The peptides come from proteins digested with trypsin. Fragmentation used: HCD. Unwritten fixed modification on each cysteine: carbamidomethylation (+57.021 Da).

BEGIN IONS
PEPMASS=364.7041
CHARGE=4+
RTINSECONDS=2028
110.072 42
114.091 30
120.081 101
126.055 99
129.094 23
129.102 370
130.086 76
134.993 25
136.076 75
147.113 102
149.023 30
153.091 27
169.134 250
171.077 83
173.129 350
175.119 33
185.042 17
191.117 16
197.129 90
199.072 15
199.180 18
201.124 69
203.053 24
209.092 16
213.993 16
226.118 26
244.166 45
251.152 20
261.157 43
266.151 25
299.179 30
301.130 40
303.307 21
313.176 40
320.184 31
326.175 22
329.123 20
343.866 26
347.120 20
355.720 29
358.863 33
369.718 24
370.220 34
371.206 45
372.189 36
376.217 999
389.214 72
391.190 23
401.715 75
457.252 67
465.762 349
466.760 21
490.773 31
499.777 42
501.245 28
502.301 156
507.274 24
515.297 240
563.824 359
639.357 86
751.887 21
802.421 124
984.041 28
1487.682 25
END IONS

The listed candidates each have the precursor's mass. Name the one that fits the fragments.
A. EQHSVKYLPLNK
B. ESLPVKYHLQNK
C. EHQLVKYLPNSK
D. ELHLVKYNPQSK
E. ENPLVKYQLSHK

B, sequence ESLPVKYHLQNK.

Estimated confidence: 99%
Labelled peaks:
ion	m/z
immonium H	110.072
y_1-H2O	129.102
y_1-NH3	130.086
immonium Y	136.076
y_1	147.113
internal PV-CO	169.134
internal SL-CO	173.129
internal PV	197.129
b_2-H2O	199.072
internal SL	201.124
internal HL	251.152
y_2	261.157
internal YH	301.130
y_5 2+	320.184
y_8 3+	343.866
y_3-H2O	371.206
y_3-NH3	372.189
y_9 3+	376.217
y_3	389.214
y_6 2+	401.715
y_7-NH3 2+	457.252
y_7 2+	465.762
y_4	502.301
y_8 2+	515.297
y_9 2+	563.824
y_5	639.357
y_6	802.421